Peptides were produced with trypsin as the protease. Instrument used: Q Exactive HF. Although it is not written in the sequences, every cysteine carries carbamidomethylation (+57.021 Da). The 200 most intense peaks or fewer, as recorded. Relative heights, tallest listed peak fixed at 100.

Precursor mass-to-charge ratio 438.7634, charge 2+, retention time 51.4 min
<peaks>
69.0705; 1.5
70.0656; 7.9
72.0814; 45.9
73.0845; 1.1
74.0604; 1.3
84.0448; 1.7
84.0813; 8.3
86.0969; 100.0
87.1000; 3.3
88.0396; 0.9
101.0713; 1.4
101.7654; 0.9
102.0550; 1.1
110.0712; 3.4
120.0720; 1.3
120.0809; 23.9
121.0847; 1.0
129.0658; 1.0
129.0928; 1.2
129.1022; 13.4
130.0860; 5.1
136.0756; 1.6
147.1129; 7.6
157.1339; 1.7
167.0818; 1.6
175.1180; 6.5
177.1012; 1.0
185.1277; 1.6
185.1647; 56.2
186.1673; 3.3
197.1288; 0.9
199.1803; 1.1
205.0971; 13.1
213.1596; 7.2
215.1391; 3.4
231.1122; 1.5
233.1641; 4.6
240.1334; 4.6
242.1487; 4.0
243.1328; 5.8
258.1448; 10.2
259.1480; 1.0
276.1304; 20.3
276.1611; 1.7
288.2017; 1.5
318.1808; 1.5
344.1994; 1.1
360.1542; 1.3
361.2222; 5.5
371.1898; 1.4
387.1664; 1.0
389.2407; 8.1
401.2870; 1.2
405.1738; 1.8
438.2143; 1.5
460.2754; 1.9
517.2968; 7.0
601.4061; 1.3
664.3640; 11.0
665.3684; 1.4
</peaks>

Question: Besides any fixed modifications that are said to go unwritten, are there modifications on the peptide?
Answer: No, nothing to report.

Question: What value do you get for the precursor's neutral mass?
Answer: Take the m/z, subtract 1.00728, multiply what remains by 2, and you get 875.512 Da.

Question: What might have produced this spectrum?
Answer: VIFGALEK (fairly high)

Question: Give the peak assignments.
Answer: y1 = 147.1129 | y3 = 389.2407 | y4 = 460.2754 | y5 = 517.2968 | y6 = 664.3640 | b2 = 213.1596 | y1-18 = 129.1022 | y1-17 = 130.0860 | y2-18 = 258.1448 | a2 = 185.1647 | int. GA-28 = 101.0713 | int. GA = 129.0658 | int. AL-28 = 157.1339 | int. FG-28 = 177.1012 | int. AL = 185.1277 | int. FG = 205.0971 | int. LE-28 = 215.1391 | int. GAL = 242.1487 | int. LE = 243.1328 | int. IFG = 318.1808 | int. GALE = 371.1898 | immonium V = 72.0814 | immonium E-18 = 84.0448 | immonium K-17 = 84.0813 | immonium L/I = 86.0969 | immonium E = 102.0550 | immonium F = 120.0809 | immonium V iso1 = 73.0845 | immonium L/I iso1 = 87.1000 | immonium F iso1 = 121.0847 | a2 iso1 = 186.1673 | y2-18 iso1 = 259.1480 | y6 iso1 = 665.3684

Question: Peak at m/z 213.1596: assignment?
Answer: The signal at m/z 213.1596 corresponds to b2, namely the first 2 residues (VI), charge 1+.

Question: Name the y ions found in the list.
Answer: y1, y3, y4, y5 and y6.